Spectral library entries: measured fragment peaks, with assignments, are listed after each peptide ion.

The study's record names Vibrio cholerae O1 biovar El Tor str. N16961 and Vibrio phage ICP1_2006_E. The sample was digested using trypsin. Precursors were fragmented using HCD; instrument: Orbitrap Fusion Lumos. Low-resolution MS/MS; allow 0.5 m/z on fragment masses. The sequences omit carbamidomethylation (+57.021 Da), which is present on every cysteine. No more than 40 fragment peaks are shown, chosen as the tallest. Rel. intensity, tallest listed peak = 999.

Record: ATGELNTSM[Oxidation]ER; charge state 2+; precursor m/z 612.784
689.18:999 802.30:691 988.32:493 212.01:458 [b3-H2O] 575.20:440
173.04:398 [b2] 145.03:379 [a2] 175.04:339 [y1] 155.01:306 [b2-H2O] 159.05:306
186.99:277 753.17:254 [y6] 288.04:252 672.18:234 690.21:187
474.19:187 639.18:186 [y5] 538.14:184 [y4] 141.03:159 803.28:149
866.20:147 [y7] 931.24:131 304.08:129 [y2] 785.20:122 243.08:121
989.36:119 127.03:115 359.16:115 [b4] 736.17:114 [y6-NH3] 213.06:111
300.11:109 576.04:108 331.04:106 [a4] 457.21:96 970.29:93
375.04:89 361.09:88 671.19:85 269.99:79 297.99:78
Est. probability: 0.99

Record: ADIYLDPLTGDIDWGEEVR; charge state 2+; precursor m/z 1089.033
239.08:999 1486.55:325 [y13] 775.32:143 [y6] 1487.58:139 [y13 isotope] 1003.21:121 [y8]
300.11:120 [b3] 249.10:93 776.25:90 [y6 isotope] 589.17:89 [y5] 1071.55:88
251.23:76 1031.36:71 [a10] 1175.40:68 [y10] 295.13:66 275.15:61
174.93:58 [y1] 435.18:56 [a4] 1176.48:52 [y10 isotope] 594.24:50 1189.69:49
463.21:48 [b4] 277.06:48 842.52:47 274.21:47 [y2] 599.31:47
582.73:47 520.34:45 488.26:44 500.74:44 485.21:43
936.26:43 694.13:43 688.09:43 414.23:42 228.90:41
607.01:40 633.30:40 297.02:40 827.01:39 484.03:39
Est. probability: 0.99